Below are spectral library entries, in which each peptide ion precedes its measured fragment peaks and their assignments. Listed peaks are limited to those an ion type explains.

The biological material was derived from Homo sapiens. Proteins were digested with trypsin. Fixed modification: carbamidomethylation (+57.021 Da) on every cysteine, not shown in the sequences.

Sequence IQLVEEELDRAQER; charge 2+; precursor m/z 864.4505
m/z = 242.151; abundance = 300; ion = b2
m/z = 304.157; abundance = 448; ion = y2
m/z = 454.302; abundance = 346; ion = b4
m/z = 503.255; abundance = 416; ion = y4
m/z = 573.281; abundance = 999; ion = y9²⁺
m/z = 642.334; abundance = 574; ion = y5-NH3
m/z = 659.355; abundance = 663; ion = y5
m/z = 712.388; abundance = 416; ion = b6
m/z = 757.346; abundance = 627; ion = y6-NH3
m/z = 855.952; abundance = 280; ion = prec-NH3²⁺
m/z = 869.443; abundance = 251; ion = y7-H2O
m/z = 870.457; abundance = 333; ion = y7-NH3
m/z = 1069.547; abundance = 303; ion = b9
m/z = 1127.547; abundance = 254; ion = y9-H2O
m/z = 1257.567; abundance = 303; ion = y10-NH3
m/z = 1258.580; abundance = 366; ion = y10-NH3 M+1
m/z = 1424.748; abundance = 366; ion = b12
Estimated confidence: very high

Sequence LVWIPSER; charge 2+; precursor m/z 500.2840
m/z = 286.153; abundance = 19; ion = y2-H2O
m/z = 298.174; abundance = 16; ion = internal IPS
m/z = 304.157; abundance = 12; ion = y2
m/z = 314.136; abundance = 11; ion = internal PSE
m/z = 374.168; abundance = 25; ion = y3-NH3
m/z = 391.191; abundance = 33; ion = y3
m/z = 399.237; abundance = 71; ion = b3
m/z = 470.234; abundance = 31; ion = y4-H2O
m/z = 471.218; abundance = 152; ion = y4-NH3
m/z = 488.246; abundance = 999; ion = y4
m/z = 512.324; abundance = 14; ion = b4
m/z = 584.303; abundance = 15; ion = y5-NH3
m/z = 601.331; abundance = 295; ion = y5
m/z = 769.400; abundance = 17; ion = y6-H2O
m/z = 770.389; abundance = 23; ion = y6-NH3
m/z = 787.409; abundance = 706; ion = y6
m/z = 886.480; abundance = 50; ion = y7
Estimated confidence: very high